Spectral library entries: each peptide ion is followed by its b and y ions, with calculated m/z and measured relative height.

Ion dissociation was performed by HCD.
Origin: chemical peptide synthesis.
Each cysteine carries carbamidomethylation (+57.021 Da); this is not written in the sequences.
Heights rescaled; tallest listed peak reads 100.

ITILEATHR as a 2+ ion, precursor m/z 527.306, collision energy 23
175.119 20 <y1>, 215.139 47 <b2>, 307.156 1 <y5²⁺>, 312.178 8 <y2>, 328.223 17 <b3>, 363.698 8 <y6²⁺>, 420.240 96 <y7²⁺>, 441.307 11 <b4>
470.764 66 <y8²⁺>, 484.263 40 <y4>, 570.350 5 <b5>, 613.305 86 <y5>, 641.387 3 <b6>, 726.389 100 <y6>, 742.435 2 <b7>, 839.473 75 <y7>
879.493 4 <b8>, 940.521 19 <y8>

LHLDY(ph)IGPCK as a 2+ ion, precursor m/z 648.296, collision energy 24
147.113 7 <y1>, 251.150 78 <b2>, 307.143 2 <y2>, 364.234 20 <b3>, 404.196 8 <y3>, 461.218 13 <y4>, 479.261 5 <b4>, 574.302 5 <y5>
591.754 74 <y9²⁺>, 722.291 6 <b5>, 817.331 10 <y6>, 835.375 9 <b6>, 892.396 8 <b7>, 932.358 33 <y7>, 1045.442 100 <y8>, 1149.480 5 <b9>

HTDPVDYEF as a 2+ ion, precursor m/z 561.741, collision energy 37
166.086 100 <y1>, 239.114 32 <b2>, 275.635 2 <b5²⁺>, 295.129 2 <y2>, 333.148 1 <b6²⁺>, 354.141 58 <b3>, 451.194 15 <b4>, 550.262 18 <b5>
665.289 87 <b6>, 828.352 15 <b7>, 957.395 4 <b8>

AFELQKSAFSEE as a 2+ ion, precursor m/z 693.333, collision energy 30
148.060 57 <y1>, 219.113 100 <b2>, 277.103 14 <y2>, 348.155 65 <b3>, 364.135 24 <y3>, 461.239 18 <b4>, 463.217 10 <y8²⁺>, 511.203 7 <y4>
555.285 3 <b10²⁺>, 582.241 2 <y5>, 584.280 2 <y10²⁺>, 589.298 12 <b5>, 717.393 5 <b6>, 797.368 27 <y7>, 804.425 14 <b7>, 875.462 16 <b8>
925.426 17 <y8>, 1022.531 14 <b9>, 1038.510 22 <y9>, 1109.563 7 <b10>, 1167.553 22 <y10>, 1238.605 4 <b11>